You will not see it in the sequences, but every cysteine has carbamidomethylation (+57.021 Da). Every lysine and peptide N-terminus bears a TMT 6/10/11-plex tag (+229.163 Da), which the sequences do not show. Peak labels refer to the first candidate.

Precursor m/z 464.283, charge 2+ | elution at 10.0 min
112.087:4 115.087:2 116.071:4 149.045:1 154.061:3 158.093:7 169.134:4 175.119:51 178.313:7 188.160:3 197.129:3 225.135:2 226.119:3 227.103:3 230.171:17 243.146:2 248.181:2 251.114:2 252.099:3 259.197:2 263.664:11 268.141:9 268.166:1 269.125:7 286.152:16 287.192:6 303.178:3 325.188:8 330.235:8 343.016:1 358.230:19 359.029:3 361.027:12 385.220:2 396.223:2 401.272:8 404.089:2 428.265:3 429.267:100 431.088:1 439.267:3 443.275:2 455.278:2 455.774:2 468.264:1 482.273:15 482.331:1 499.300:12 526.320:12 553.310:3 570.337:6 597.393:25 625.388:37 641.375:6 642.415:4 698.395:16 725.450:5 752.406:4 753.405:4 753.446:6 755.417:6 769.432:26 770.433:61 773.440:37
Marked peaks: 112.09 immonium R-NH3 | 158.09 y1-NH3 | 169.13 int PV-CO | 175.12 y1 | 197.13 int PV | 230.17 whole tag | 259.20 a1 | 268.17 int APV | 286.15 y2-NH3 | 287.19 b1 | 303.18 y2 | 325.19 int PVQ | 330.24 a2 | 358.23 b2 | 385.22 y3-NH3 | 396.22 int APVQ | 401.27 a3 | 429.27 b3 | 455.28 prec-H2O²⁺ | 455.77 prec-NH3²⁺ | 482.27 y4-NH3 | 499.30 y4 | 526.32 b4 | 553.31 y5-NH3 | 570.34 y5 | 597.39 a5 | 625.39 b5 | 641.38 y6 | 725.45 a6 | 753.45 b6
Leading candidate: GAAPVQR
Chance of being right: 0.99
Other candidates: none
Mods: only the fixed ones
Monoisotopic mass: 926.5501 Da
Matched intensity: 61%
Bonds covered: 6 of 6
Measured neutral mass: 926.551 Da
Residues whose order the peaks leave open: none

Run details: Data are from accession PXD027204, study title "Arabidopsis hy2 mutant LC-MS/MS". The biological material was derived from Arabidopsis thaliana. Experimental condition: strain: Col-4; material: seedlings; genotype: wild type; medium: half-strength Murashige and Skoog, 1% sucrose, agar; fraction: 5. Digestion: trypsin. Mass spectrometer: Orbitrap Fusion Lumos. Fragmentation method: HCD.